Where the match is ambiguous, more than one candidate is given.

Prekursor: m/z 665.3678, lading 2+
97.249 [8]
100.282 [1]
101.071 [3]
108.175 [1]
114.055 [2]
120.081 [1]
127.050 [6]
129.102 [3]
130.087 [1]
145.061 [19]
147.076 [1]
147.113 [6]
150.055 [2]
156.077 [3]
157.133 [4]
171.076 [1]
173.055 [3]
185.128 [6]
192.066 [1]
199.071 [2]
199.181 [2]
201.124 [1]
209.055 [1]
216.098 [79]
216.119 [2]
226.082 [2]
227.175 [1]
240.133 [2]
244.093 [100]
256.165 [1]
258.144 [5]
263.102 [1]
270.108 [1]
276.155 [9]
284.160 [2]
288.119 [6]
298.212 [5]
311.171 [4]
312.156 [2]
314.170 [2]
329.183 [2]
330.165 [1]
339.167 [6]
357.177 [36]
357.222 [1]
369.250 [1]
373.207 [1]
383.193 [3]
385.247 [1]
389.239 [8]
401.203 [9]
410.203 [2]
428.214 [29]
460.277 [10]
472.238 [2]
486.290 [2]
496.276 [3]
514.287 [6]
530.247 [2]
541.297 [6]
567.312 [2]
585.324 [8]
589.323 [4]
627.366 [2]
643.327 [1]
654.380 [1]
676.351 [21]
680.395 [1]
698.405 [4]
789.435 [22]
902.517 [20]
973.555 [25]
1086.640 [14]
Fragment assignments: 244.093 b2; 216.098 a2; 357.177 b3; 428.214 b4; 973.555 y9; 789.435 y7; 676.351 y6; 902.517 y8; 145.061 a1; 1086.640 y10; 460.277 y4; 401.203 internal ISEA; 276.155 y2; 389.239 y3; 185.128 internal AL; 288.119 internal SEA; 339.167 b3-H2O; 147.113 y1; 541.297 b5; 298.212 internal LAL; 258.144 y2-H2O; 157.133 internal AL-CO; 589.323 y5; 173.055 b1; 129.102 y1-H2O; 226.082 b2-H2O; 410.203 b4-H2O; 329.183 a3; 314.170 internal EAI; 199.181 internal LI-CO; 227.175 internal LI; 201.124 internal IS; 369.250 internal ALAL; 270.108 internal SEA-H2O; 130.087 y1-NH3; 256.165 internal ALA; 330.165 y6-NH3++; 385.247 internal ALIS; 654.380 b6
Top candidate: (+57.02)-DALALISEAIEK
Match confidence: 80%
Runners-up: D(+57.02)ALALISEAIEK (5%)
Same sequence; the site is what is uncertain.
Observed mass: 1328.721 Da

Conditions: Peptides were generated by digestion with trypsin. The spectra were recorded on Q Exactive HF.